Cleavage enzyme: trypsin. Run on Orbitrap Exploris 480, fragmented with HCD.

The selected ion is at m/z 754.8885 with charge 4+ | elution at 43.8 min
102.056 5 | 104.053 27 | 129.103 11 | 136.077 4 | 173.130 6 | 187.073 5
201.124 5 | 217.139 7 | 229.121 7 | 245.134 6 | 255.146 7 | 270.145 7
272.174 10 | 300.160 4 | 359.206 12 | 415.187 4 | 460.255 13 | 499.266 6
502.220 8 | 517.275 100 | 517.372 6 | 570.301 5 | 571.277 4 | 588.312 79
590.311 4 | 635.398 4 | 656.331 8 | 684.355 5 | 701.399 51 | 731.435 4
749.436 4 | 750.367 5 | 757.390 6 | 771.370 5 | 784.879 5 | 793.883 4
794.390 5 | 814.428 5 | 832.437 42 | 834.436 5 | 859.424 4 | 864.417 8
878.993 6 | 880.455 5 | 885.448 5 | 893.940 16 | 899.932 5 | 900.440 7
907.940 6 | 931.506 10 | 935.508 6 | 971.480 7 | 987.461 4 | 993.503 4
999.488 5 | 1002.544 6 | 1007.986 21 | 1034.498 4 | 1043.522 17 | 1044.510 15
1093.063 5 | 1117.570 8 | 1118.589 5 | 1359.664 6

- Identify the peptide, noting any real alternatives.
  LSSPDGVAMIKADVESGEIDAVMLAGTSPR
Reliability: firm

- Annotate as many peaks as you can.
  y5 517.275, y6 588.312, y7 701.399, y8 832.437, imm(M) 104.053, b20++ 1007.986, b21++ 1043.522, b18++ 893.940, y4 460.255, y3 359.206, y2 272.174, y9 931.506, y11 1117.570, b7 656.331, int MI-CO 217.139, int VE 229.121, b3-H2O 270.145, y2-NH3 255.146, b10 971.480, a2 173.130, y5-H2O 499.266, b15++ 757.390, int MI 245.134, y10 1002.544, b22++ 1093.063, b2 201.124, int AD 187.073, b20-NH3++ 999.488, y8-H2O 814.428, b14-NH3++ 684.355, imm(E) 102.056, y6-H2O 570.301, int GEI 300.160, int ADVE 415.187, b21-H2O++ 1034.498, y6-NH3 571.277

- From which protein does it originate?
  Heterodisulfide reductase subunit A (C3Y92_17695, A0A4P6HU23, Solidesulfovibrio carbinolicus), residues 44 to 73.

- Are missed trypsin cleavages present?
  1 missed, following K11.

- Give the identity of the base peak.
  The peak at m/z 517.275 is the ion y5, which here means the last 5 residues (GTSPR), charge 1+.